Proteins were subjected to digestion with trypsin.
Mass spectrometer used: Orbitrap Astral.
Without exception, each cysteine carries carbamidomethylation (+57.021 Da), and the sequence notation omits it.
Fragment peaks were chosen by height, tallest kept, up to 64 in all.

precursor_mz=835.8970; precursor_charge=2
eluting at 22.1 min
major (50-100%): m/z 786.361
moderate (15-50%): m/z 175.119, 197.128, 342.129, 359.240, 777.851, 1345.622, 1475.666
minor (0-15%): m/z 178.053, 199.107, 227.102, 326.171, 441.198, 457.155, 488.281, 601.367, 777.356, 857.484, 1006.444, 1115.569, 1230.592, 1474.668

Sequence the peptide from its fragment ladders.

A precursor at m/z 835.8970 with charge 2+ means a neutral mass of 1669.779 Da.

y series, C-terminal end first, starting from the mass of water plus a proton (19.018):
y1 175.119: +156.101 = R
y3 359.240: +184.121 = possibly A + L/I
y4 488.281: +129.041 = E
y5 601.367: +113.086 = L/I
y7 857.484: +256.117 = tentatively Q + Q
y9 1115.569: +258.085 = tentatively E + E
y10 1230.592: +115.023 = D
y11 1345.622: +115.030 = D
y12 1474.668: +129.046 = E
Difference between MH+ and the last y ion: 196.12 = possibly P + V

b fragments, read from the N-terminus, starting with one proton (1.007):
b2 197.128: +196.121 = possibly P + V
b3 326.171: +129.043 = E
b4 441.198: +115.027 = D

These singly charged ions give only part of the sequence: [196.121 Da]EDD[258.085 Da][256.117 Da]LE[184.121 Da]R. Each L may be isoleucine.

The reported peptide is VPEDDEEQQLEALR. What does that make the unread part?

Gap 196.121 -> VP (196.121)
Gap 258.085 -> EE (258.085)
Gap 256.117 -> QQ (256.117)
Gap 184.121 -> AL (184.121)
Its calculated mass is 1669.780 Da, and the precursor gives 1669.779.

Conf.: almost certain, 99%
Fragment assignments:
175.12: y1
359.24: y3
488.28: y4
601.37: y5
857.48: y7
1115.57: y9
1230.59: y10
1345.62: y11
1474.67: y12
786.36: y13(2+)
197.13: b2
326.17: b3
441.20: b4
777.36: y13-H2O(2+)
777.85: y13-NH3(2+)
199.11: internal PE-CO
227.10: internal PE
342.13: internal PED
457.16: internal PEDD
1475.67: y12+i